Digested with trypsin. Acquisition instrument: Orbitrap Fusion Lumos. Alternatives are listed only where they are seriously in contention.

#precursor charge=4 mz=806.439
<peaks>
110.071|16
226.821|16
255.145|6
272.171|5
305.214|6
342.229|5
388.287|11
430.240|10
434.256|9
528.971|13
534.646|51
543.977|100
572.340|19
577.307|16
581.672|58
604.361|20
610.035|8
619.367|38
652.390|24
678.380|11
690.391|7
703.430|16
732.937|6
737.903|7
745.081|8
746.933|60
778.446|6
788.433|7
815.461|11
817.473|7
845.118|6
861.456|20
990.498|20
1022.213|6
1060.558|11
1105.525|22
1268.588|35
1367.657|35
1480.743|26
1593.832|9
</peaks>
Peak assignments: 272.171 (y2 +PR) | 430.240 (y4 +SA) | 577.307 (y5 +F) | 690.391 (y6 +L) | 861.456 (y8 +GN) | 990.498 (y9 +E) | 1105.525 (y10 +D) | 1268.588 (y11 +Y) | 1367.657 (y12 +V) | 1480.743 (y13 +I) | 1593.832 (y14 +L) | 434.256 (b1 +(tmtpro)-E) | 604.361 (b3 +LG) | 703.430 (b4 +V) | 817.473 (b5 +N) | 1060.558 (b7 +QD) | 746.933 (b8^2+ +K(tmtpro)) | 815.461 (b9^2+ +H) | 543.977 (b9^3+) | 581.672 (b10^3+ +L) | 619.367 (b11^3+ +I) | 652.390 (b12^3+ +V) | 745.081 (b14^3+ +YD) | 845.118 (b17^3+ +EGN) | 255.145 (y2-NH3) | 110.071 (imm H) | 305.214 (tag ion)
What it could be:
#1 (tmtpro)-ELGVNQDK(tmtpro)HLIVYDEGNLFSAPR - very high
Formula: C132[13C]14H230N34[15N]4O43 | Intensity explained: 78% | Bond coverage: 17 of 22 | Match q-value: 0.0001 | Stretches of unproven order: L2-G3, Q6-D7, G16-N17, S20-A21, P22-R23